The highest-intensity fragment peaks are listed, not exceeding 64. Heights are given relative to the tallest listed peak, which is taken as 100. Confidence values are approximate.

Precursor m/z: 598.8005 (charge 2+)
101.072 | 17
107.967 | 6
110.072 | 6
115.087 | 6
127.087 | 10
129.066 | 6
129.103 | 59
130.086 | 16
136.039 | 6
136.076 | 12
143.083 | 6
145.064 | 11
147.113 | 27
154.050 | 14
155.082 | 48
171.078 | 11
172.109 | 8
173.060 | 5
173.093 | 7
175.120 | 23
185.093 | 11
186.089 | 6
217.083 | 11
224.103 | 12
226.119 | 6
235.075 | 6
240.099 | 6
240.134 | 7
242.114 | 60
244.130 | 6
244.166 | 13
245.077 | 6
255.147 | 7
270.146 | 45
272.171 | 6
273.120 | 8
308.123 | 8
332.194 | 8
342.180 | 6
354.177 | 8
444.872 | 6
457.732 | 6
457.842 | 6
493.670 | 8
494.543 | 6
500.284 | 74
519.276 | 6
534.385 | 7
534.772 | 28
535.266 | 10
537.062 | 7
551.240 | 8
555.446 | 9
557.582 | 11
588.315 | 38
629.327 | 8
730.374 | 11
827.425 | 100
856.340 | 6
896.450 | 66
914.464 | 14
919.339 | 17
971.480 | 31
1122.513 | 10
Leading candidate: GAPGSPTEPAGQK
P(correct): 0.99
Formula: C50H81N15O19 | Error: +2.6 ppm | Matched intensity: 61% | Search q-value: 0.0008 | Source protein: Myb-binding protein 1A (MYBBP1A, Q9BQG0) | Protein positions: 1263-1275 | Taxon: Homo sapiens | Measured neutral mass: 1195.586 Da | Termini: one end was not made by the enzyme
Explained peaks:
| m/z | ion |
|---|---|
| 827.425 | y8 |
| 500.284 | y5 |
| 896.450 | y9-H2O |
| 242.114 | int. PGS |
| 129.103 | y1-H2O |
| 155.082 | int. PG |
| 971.480 | y10 |
| 534.772 | y11^2 |
| 147.113 | y1 |
| 101.072 | a2 |
| 130.086 | y1-NH3 |
| 914.464 | y9 |
| 224.103 | int. PGS-H2O |
| 185.093 | int. SP |
| 730.374 | y7 |
| 127.087 | int. PG-CO |
| 332.194 | y3 |
| 629.327 | y6 |
| 354.177 | int. PAGQ |
| 457.732 | y9^2 |
| 186.089 | int. GQ |
| 129.066 | b2 |
| 226.119 | b3 |

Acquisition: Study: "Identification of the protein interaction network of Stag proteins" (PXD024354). Sampled organism(s): Homo sapiens. Sample details: strain: HCT116 RAD21-mAID-mClover OsTIR1; material: chromatin-bound protein immunoprecipitate. Digestion of the proteins employed trypsin. The instrument used was Q Exactive. Processing: isotope clusters collapsed and converted to charge 1; other peaks left as measured.